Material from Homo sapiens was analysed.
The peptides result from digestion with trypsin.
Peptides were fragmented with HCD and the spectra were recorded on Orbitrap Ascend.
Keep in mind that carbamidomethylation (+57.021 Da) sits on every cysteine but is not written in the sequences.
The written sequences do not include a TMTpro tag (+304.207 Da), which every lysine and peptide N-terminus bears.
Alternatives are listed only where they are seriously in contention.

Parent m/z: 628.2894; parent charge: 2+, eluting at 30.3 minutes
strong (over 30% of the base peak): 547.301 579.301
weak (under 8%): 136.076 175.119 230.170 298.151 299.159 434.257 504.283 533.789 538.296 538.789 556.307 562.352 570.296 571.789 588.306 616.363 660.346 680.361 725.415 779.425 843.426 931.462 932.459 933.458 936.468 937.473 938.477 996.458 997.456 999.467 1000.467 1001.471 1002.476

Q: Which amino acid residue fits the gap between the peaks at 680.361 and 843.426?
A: It works out to 163.065, which fits tyrosine (Y) (residue mass 163.063).

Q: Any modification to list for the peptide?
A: Yes: oxidation on M2 and phosphorylation on S6.

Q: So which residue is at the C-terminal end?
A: R, arginine.

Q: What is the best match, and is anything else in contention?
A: {"EM(ox)VYAS(ph)R": "probable, 90%"}

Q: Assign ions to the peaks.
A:
parent-H3PO4 2+ 579.301
b4-CH4SO 779.425
b3-CH4SO 616.363
Imm-Y 136.076
b1 434.257
y1 175.119
b3 680.361
b4 843.426

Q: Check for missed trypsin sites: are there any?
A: Missed sites: 0.

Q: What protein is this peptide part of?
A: SRC kinase signaling inhibitor 1 (SRCIN1, Q9C0H9), residues 280 to 286.

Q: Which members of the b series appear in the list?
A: b1, b3 and b4.